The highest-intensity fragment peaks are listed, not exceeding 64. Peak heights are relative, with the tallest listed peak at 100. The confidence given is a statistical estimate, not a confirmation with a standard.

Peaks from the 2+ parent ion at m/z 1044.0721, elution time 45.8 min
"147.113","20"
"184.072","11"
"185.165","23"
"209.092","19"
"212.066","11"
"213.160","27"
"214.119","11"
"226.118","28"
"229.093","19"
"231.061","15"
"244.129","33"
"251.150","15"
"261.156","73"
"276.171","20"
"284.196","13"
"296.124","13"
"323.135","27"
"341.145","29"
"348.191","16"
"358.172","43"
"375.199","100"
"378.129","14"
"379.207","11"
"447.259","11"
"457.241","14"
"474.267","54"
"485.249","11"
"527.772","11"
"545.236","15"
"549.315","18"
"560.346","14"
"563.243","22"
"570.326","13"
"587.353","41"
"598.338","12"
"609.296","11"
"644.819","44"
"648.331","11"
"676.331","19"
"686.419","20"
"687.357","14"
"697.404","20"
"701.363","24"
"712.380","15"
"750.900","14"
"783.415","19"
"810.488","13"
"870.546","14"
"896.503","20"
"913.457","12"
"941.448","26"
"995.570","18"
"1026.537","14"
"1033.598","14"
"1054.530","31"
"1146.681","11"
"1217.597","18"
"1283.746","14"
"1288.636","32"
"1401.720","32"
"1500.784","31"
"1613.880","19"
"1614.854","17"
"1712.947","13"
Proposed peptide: DDFKGLQHLYALVLVNNK (99%)
Chemical formula: C96H151N25O27
Calculated monoisotopic mass: 2086.1211 Da
Precursor error: +4.1 ppm
Bonds covered: 15 of 17
Protein's organism: Homo sapiens
Observed mass: 2086.130 Da
Order taken from the database: K4-G5
Matched peaks:
"147.113","20" [y1]
"184.072","11" [none]
"185.165","23" [internal-LV-CO]
"209.092","19" [none]
"212.066","11" [none]
"213.160","27" [internal-LV]
"214.119","11" [internal-VN]
"226.118","28" [none]
"229.093","19" [internal-NN]
"231.061","15" [b2]
"244.129","33" [y2-NH3]
"251.150","15" [internal-HL]
"261.156","73" [y2]
"276.171","20" [internal-FK]
"284.196","13" [internal-ALV]
"296.124","13" [none]
"323.135","27" [none]
"341.145","29" [none]
"348.191","16" [internal-LYA]
"358.172","43" [y3-NH3]
"375.199","100" [y3]
"378.129","14" [b3]
"379.207","11" [internal-LQH]
"447.259","11" [internal-YALV]
"457.241","14" [y4-NH3]
"474.267","54" [y4]
"485.249","11" [internal-HLYA]
"527.772","11" [b9++]
"545.236","15" [b5-H2O]
"549.315","18" [none]
"560.346","14" [none]
"563.243","22" [b5]
"570.326","13" [y5-NH3]
"587.353","41" [y5]
"598.338","12" [none]
"609.296","11" [b10++]
"644.819","44" [b11++]
"648.331","11" [a6]
"676.331","19" [b6]
"686.419","20" [y6]
"687.357","14" [none]
"697.404","20" [none]
"701.363","24" [b12++]
"712.380","15" [none]
"750.900","14" [b13++]
"783.415","19" [none]
"810.488","13" [none]
"870.546","14" [y8]
"896.503","20" [none]
"913.457","12" [a8]
"941.448","26" [b8]
"995.570","18" [none]
"1026.537","14" [a9]
"1033.598","14" [y9]
"1054.530","31" [b9]
"1146.681","11" [y10]
"1217.597","18" [b10]
"1283.746","14" [y11]
"1288.636","32" [b11]
"1401.720","32" [b12]
"1500.784","31" [b13]
"1613.880","19" [b14]
"1614.854","17" [none]
"1712.947","13" [b15]

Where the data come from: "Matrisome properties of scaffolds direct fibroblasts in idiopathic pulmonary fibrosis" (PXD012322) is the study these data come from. Species: Homo sapiens. Experimental condition: clinical group: healthy. Peptides were generated by digestion with trypsin. The fragmentation method was HCD, and the measurements were made on Q Exactive.